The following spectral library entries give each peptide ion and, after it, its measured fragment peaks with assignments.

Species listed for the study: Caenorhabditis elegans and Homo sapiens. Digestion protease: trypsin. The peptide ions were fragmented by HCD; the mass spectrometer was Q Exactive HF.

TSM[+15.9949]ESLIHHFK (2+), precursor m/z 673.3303
-----
> m/z: 97.988 abundance: 16
> m/z: 102.055 abundance: 17 label: E immonium
> m/z: 110.071 abundance: 80 label: H immonium
> m/z: 110.619 abundance: 16
> m/z: 116.070 abundance: 15
> m/z: 120.081 abundance: 27 label: F immonium
> m/z: 125.858 abundance: 12
> m/z: 129.101 abundance: 62 label: y1-18
> m/z: 130.086 abundance: 32 label: y1-17
> m/z: 136.075 abundance: 21
> m/z: 143.081 abundance: 35
> m/z: 147.113 abundance: 79 label: y1
> m/z: 153.064 abundance: 14
> m/z: 154.050 abundance: 15
> m/z: 157.109 abundance: 11
> m/z: 158.092 abundance: 12
> m/z: 161.092 abundance: 53 label: a2
> m/z: 167.815 abundance: 11
> m/z: 168.559 abundance: 11
> m/z: 171.076 abundance: 18 label: b2-18
> m/z: 175.118 abundance: 52
> m/z: 189.086 abundance: 31 label: b2
> m/z: 204.133 abundance: 11
> m/z: 215.137 abundance: 15
> m/z: 227.101 abundance: 16
> m/z: 235.072 abundance: 12 label: SM[+15.9949] internal
> m/z: 238.966 abundance: 12
> m/z: 247.132 abundance: 11 label: HH-28 internal
> m/z: 254.111 abundance: 18
> m/z: 258.097 abundance: 16
> m/z: 272.125 abundance: 17 label: b3-64
> m/z: 275.124 abundance: 58 label: HH internal
> m/z: 277.084 abundance: 36 label: M[+15.9949]E internal
> m/z: 283.168 abundance: 11
> m/z: 285.134 abundance: 36 label: HF internal
> m/z: 294.182 abundance: 78 label: y2
> m/z: 300.181 abundance: 11
> m/z: 303.655 abundance: 60
> m/z: 318.111 abundance: 15 label: b3-18
> m/z: 336.120 abundance: 18 label: b3
> m/z: 346.104 abundance: 12 label: SM[+15.9949]E-18 internal
> m/z: 364.115 abundance: 22 label: SM[+15.9949]E internal
> m/z: 373.207 abundance: 34
> m/z: 392.709 abundance: 10
> m/z: 404.181 abundance: 12
> m/z: 431.239 abundance: 100 label: y3
> m/z: 482.840 abundance: 10
> m/z: 536.249 abundance: 12
> m/z: 547.290 abundance: 14
> m/z: 568.298 abundance: 87 label: y4
> m/z: 588.326 abundance: 16
> m/z: 641.333 abundance: 16 label: p-64^2+
> m/z: 681.382 abundance: 31 label: y5
> m/z: 794.468 abundance: 26 label: y6
> m/z: 831.437 abundance: 14
> m/z: 864.417 abundance: 12
> m/z: 881.499 abundance: 47 label: y7
> m/z: 1010.541 abundance: 42 label: y8
> m/z: 1316.848 abundance: 14
-----
Estimated confidence: 0.99

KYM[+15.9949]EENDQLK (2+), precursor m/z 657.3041
-----
> m/z: 101.071 abundance: 8 label: Q immonium
> m/z: 101.107 abundance: 4 label: a1
> m/z: 125.858 abundance: 4
> m/z: 129.102 abundance: 100 label: y1-18
> m/z: 130.086 abundance: 26 label: y1-17
> m/z: 133.062 abundance: 3
> m/z: 136.075 abundance: 8 label: Y immonium
> m/z: 144.482 abundance: 4
> m/z: 147.112 abundance: 41 label: y1
> m/z: 154.338 abundance: 3
> m/z: 157.097 abundance: 4
> m/z: 175.118 abundance: 5
> m/z: 185.091 abundance: 4
> m/z: 206.881 abundance: 4
> m/z: 218.149 abundance: 4
> m/z: 223.408 abundance: 4
> m/z: 226.117 abundance: 5
> m/z: 231.121 abundance: 3
> m/z: 234.144 abundance: 9
> m/z: 247.143 abundance: 11
> m/z: 260.196 abundance: 13 label: y2
> m/z: 262.139 abundance: 7
> m/z: 264.170 abundance: 3 label: a2
> m/z: 292.166 abundance: 4 label: b2
> m/z: 303.654 abundance: 8
> m/z: 313.185 abundance: 4
> m/z: 323.488 abundance: 3
> m/z: 330.179 abundance: 3
> m/z: 331.197 abundance: 41
> m/z: 370.245 abundance: 6 label: y3-18
> m/z: 371.229 abundance: 9 label: y3-17
> m/z: 388.217 abundance: 11
> m/z: 430.227 abundance: 6
> m/z: 617.323 abundance: 5 label: y5
> m/z: 625.308 abundance: 9 label: p-64^2+
> m/z: 746.368 abundance: 4 label: y6
> m/z: 862.347 abundance: 7
> m/z: 875.407 abundance: 6 label: y7
> m/z: 908.373 abundance: 3
> m/z: 926.354 abundance: 8 label: b7
> m/z: 958.440 abundance: 16 label: y8-64
> m/z: 1104.014 abundance: 4
> m/z: 1121.509 abundance: 11 label: y9-64
> m/z: 1185.498 abundance: 5 label: y9
-----
Estimated confidence: 0.99